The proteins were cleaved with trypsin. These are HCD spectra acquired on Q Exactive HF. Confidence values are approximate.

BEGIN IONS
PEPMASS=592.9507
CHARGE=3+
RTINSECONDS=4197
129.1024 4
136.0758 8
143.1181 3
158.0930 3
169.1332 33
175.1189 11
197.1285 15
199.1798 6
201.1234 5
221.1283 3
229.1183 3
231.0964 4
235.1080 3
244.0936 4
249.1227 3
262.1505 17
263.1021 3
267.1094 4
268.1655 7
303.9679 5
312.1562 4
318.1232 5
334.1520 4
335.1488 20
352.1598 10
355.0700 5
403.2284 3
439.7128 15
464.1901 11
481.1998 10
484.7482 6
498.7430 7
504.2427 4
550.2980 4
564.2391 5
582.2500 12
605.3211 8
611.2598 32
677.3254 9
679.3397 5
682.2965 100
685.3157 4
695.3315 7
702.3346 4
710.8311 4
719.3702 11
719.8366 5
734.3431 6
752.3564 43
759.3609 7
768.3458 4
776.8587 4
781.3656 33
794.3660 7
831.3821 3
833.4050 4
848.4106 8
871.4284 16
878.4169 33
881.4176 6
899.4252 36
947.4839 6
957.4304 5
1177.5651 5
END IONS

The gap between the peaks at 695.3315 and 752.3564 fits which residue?
A difference of 57.0249 is observed; it matches glycine (G), residue mass 57.0215.

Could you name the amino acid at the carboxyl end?
R, that is, arginine.

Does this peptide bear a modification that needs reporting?
Yes: carbamidomethylation on C14.

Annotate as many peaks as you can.
175.1189 = y1, 335.1488 = y2, 464.1901 = y3, 611.2598 = y4, 682.2965 = y5, 781.3656 = y6, 878.4169 = y7, 439.7128 = y7++, 352.1598 = b3, 481.1998 = b4, 582.2500 = b5, 695.3315 = b6, 752.3564 = b7, 899.4252 = b8, 498.7430 = b9++, 158.0930 = y1-NH3, 318.1232 = y2-NH3, 504.2427 = y8-H2O++, 334.1520 = b3-H2O, 564.2391 = b5-H2O, 677.3254 = b6-H2O, 734.3431 = b7-H2O, 881.4176 = b8-H2O, 871.4284 = a8, 169.1332 = internal PV-CO, 197.1285 = internal PV, 231.0964 = internal ET, 267.1094 = internal HE, 268.1655 = internal PVA

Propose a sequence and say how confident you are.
{"DVHETLGFPVAFEC[Carbamidomethyl]R": "near certain"}

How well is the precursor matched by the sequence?
Using the theoretical m/z of 592.9506, one obtains an error of +0.1 ppm.

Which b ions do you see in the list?
b3, b4, b5, b6, b7, b8 and b9.

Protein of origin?
Titin (Ttn, A2ASS6), residues 8012 to 8026.